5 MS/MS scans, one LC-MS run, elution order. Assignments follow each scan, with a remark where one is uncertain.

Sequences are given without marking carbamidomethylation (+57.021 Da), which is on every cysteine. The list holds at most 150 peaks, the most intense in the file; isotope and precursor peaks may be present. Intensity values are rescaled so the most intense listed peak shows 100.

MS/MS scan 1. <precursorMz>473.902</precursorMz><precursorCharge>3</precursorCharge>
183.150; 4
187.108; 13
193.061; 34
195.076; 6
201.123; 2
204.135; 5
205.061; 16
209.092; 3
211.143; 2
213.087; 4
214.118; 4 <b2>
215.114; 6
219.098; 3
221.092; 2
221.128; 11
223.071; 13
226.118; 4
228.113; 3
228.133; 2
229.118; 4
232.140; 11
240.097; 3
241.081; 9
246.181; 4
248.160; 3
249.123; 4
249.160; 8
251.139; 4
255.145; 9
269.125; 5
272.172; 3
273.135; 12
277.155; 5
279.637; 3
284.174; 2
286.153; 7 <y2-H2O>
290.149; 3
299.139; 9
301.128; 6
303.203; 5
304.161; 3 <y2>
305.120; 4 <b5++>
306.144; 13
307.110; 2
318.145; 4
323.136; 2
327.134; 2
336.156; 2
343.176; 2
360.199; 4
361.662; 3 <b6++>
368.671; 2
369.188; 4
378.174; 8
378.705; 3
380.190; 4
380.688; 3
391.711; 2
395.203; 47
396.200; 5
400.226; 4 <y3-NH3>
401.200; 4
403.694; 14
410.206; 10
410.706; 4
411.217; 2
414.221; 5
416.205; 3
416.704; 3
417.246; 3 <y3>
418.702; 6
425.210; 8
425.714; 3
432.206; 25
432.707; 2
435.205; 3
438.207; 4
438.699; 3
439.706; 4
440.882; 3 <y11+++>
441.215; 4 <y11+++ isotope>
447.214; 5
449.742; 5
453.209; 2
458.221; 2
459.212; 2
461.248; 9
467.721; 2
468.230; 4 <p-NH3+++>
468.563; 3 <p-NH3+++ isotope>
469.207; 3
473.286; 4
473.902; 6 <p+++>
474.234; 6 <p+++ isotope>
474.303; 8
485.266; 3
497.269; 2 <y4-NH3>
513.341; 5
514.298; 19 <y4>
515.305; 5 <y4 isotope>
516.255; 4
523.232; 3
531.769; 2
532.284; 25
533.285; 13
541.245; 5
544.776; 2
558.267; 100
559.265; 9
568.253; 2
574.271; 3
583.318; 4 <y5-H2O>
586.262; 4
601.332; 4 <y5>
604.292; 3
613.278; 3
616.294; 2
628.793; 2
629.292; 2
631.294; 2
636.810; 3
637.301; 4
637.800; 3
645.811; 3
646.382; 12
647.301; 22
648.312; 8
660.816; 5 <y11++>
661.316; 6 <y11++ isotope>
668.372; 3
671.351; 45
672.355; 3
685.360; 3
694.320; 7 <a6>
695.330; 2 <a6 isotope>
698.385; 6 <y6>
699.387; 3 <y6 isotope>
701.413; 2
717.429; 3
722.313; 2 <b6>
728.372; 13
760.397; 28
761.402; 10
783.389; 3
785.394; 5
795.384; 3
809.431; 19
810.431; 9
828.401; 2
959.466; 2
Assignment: VNNKDLPSPIER + a calcium ion in place of two protons (+37.947 Da) (site open)
Probability: 40%

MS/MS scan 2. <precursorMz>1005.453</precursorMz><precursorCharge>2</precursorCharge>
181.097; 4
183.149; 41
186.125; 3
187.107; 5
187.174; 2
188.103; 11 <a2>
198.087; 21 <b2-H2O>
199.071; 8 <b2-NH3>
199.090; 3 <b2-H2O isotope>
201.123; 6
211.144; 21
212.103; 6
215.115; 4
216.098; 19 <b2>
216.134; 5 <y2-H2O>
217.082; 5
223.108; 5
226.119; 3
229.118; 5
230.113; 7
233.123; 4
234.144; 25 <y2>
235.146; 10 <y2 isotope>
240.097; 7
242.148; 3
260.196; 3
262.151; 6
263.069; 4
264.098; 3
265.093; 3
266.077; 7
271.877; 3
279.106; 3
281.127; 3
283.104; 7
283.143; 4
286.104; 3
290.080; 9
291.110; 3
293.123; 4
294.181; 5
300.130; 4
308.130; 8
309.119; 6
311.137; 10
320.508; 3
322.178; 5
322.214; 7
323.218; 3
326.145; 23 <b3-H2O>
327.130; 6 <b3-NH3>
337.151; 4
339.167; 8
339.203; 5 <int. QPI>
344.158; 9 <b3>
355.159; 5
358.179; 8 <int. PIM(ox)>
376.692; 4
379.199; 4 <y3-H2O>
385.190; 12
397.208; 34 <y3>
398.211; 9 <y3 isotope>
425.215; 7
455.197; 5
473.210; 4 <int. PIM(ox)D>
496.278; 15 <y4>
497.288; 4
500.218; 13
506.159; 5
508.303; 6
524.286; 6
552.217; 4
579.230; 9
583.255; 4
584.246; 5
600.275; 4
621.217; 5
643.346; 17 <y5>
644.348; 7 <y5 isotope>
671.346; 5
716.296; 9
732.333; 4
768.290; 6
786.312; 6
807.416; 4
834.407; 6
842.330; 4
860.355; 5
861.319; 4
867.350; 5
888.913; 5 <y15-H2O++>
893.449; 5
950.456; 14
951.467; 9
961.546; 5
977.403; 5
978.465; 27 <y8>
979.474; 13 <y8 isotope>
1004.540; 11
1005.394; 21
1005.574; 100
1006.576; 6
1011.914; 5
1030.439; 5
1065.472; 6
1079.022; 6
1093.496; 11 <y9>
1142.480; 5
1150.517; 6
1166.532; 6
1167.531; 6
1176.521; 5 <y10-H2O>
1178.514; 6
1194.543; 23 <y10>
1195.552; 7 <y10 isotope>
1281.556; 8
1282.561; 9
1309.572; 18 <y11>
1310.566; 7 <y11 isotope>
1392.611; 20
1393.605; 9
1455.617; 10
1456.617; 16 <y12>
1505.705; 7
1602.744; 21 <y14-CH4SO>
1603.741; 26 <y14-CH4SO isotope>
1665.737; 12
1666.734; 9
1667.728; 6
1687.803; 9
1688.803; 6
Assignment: NTQPIM(ox)DTDGS(fo)YFVYSK
Probability: 70%
Alternatives: NTQPIM(ox)DT(fo)DGSYFVYSK - 5%
Too few site-determining ions to place the modification firmly.

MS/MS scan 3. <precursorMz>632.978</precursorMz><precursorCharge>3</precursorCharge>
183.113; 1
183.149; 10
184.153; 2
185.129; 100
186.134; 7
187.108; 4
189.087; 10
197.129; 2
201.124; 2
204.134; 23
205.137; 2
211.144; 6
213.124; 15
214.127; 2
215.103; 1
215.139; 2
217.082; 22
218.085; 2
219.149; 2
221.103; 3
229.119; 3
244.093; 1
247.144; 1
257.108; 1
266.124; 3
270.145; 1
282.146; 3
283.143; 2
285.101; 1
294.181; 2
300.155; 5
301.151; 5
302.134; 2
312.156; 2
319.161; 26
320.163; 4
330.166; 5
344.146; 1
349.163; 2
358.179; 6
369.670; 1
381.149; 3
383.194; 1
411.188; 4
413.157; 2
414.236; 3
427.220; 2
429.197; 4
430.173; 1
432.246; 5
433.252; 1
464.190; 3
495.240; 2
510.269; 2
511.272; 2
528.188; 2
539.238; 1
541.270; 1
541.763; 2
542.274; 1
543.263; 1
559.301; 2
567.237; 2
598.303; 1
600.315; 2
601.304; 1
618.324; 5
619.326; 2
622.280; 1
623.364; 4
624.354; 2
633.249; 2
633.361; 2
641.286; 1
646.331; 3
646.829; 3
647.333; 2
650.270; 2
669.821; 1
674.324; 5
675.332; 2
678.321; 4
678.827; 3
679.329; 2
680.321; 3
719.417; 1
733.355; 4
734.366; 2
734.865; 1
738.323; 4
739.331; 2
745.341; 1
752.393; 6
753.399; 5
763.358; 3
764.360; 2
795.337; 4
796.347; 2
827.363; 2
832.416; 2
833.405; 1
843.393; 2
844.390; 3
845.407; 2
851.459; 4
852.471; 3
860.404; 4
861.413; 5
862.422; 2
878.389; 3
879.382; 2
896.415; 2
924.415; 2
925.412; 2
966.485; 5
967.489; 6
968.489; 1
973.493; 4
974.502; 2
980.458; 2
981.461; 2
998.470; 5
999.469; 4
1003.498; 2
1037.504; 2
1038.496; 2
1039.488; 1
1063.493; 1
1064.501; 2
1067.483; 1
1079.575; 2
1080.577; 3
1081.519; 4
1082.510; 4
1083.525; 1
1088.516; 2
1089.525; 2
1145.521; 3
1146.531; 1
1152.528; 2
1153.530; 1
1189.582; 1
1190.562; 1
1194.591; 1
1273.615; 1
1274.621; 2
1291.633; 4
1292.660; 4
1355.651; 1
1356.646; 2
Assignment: unassigned

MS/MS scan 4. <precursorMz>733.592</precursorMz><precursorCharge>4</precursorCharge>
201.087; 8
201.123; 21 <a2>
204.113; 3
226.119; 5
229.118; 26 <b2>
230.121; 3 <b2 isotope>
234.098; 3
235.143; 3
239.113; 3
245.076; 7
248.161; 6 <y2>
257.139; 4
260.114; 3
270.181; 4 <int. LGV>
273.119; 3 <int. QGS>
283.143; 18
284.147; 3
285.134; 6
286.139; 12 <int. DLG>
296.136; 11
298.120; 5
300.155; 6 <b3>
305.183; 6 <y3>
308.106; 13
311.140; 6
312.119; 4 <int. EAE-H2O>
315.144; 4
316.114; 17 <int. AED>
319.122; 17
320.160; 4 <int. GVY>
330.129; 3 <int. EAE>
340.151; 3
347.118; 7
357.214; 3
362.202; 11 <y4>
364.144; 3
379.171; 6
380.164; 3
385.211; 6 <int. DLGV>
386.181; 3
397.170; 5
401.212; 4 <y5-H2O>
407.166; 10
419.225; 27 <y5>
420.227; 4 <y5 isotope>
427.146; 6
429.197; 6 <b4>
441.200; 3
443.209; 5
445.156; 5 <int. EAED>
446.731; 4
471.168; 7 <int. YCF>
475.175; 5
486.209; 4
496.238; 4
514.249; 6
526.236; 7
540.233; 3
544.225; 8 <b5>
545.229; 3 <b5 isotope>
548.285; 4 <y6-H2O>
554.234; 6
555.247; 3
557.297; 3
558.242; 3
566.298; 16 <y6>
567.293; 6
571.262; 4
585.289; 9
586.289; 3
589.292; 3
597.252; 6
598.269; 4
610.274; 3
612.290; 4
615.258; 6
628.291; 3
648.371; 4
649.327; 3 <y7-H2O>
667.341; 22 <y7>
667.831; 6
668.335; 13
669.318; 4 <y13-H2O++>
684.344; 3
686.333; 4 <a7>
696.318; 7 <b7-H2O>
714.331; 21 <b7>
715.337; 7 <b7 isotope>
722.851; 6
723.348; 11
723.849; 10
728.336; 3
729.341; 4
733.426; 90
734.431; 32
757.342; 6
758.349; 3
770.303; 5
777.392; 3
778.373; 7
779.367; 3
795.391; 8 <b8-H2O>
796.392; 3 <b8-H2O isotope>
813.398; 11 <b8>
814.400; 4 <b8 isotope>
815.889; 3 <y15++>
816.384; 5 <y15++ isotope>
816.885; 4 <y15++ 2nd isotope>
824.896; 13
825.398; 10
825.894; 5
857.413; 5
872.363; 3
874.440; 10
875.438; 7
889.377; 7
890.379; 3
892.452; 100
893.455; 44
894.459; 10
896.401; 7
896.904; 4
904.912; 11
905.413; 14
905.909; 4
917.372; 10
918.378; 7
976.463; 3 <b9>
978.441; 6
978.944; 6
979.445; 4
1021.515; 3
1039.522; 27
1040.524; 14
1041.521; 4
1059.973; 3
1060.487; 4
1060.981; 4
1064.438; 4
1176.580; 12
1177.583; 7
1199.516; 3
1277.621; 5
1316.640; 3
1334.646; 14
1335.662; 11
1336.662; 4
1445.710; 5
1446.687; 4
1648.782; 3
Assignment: VEAEDLGVYYCFQGSHFPYTFGGGTK with an M+2 precursor
Probability: 65%
Alternatives: VEAEDLGVYYCFQ(deam)GSHFPYTFGGGTK with an M+1 precursor - 30%
The extra dalton could be deamidation or an isotope peak.

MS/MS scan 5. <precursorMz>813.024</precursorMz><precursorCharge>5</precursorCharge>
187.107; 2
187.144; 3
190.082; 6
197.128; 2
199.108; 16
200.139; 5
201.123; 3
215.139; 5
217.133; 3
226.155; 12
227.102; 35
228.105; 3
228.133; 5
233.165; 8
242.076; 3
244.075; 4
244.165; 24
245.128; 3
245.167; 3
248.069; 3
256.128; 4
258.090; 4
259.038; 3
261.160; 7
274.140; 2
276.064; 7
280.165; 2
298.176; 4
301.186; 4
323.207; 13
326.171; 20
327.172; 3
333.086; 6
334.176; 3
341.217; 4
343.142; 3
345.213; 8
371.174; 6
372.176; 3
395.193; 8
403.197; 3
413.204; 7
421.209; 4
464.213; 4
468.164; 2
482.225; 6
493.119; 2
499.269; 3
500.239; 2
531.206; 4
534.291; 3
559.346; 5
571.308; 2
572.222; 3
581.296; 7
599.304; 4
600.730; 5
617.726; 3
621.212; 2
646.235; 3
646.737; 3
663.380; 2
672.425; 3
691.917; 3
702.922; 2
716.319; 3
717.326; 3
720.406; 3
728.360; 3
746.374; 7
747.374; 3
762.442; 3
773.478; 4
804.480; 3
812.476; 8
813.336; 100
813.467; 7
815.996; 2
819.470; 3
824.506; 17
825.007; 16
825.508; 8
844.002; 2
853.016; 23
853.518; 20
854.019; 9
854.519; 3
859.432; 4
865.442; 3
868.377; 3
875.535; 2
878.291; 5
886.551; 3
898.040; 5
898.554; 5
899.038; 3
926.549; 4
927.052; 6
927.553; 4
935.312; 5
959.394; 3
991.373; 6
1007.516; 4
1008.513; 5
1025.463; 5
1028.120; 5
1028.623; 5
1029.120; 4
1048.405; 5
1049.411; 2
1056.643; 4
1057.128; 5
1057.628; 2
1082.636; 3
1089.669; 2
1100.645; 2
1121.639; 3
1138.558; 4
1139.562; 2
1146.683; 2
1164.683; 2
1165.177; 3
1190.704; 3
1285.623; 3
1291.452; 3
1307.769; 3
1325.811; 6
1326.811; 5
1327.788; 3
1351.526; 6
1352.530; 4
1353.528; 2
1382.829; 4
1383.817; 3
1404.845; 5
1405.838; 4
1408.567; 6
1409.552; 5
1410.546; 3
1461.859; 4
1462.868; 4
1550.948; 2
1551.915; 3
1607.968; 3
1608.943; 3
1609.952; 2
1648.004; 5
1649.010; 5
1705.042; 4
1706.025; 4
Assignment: none found

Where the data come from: Digestion enzyme: trypsin. For these measurements the instrument was Q Exactive and fragmentation was done by HCD.